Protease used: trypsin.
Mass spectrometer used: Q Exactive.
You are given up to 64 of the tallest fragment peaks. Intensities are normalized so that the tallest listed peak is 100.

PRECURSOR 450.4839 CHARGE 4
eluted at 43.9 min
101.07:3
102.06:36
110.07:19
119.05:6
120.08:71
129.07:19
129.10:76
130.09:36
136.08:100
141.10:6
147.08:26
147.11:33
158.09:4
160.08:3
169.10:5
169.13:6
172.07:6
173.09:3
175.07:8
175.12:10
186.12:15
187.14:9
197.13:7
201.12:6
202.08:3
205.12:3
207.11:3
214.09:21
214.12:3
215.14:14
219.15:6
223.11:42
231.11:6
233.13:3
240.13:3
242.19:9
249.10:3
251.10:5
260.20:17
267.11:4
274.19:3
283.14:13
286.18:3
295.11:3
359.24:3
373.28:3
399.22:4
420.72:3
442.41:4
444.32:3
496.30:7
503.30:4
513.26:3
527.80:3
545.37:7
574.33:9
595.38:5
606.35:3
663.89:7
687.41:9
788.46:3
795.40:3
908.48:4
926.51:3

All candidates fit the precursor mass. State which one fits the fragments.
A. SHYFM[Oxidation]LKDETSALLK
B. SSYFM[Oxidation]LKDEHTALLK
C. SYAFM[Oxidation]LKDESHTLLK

Answer: B (SSYFM[Oxidation]LKDEHTALLK).

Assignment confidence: very high, 99%
Fragment assignments: 102.06 (immonium E), 110.07 (immonium H), 120.08 (immonium F), 129.10 (y1-H2O), 130.09 (y1-NH3), 136.08 (immonium Y), 147.08 (a2), 147.11 (y1), 173.09 (internal TA), 175.07 (b2), 187.14 (y3 2+), 223.11 (internal SY-CO), 242.19 (y2-H2O), 249.10 (internal EH-H2O), 251.10 (internal SY), 260.20 (y2), 267.11 (internal EH), 286.18 (internal TAL), 295.11 (internal FM[Oxidation]), 373.28 (y3), 444.32 (y4), 527.80 (y9 2+), 545.37 (y5), 908.48 (y8-H2O)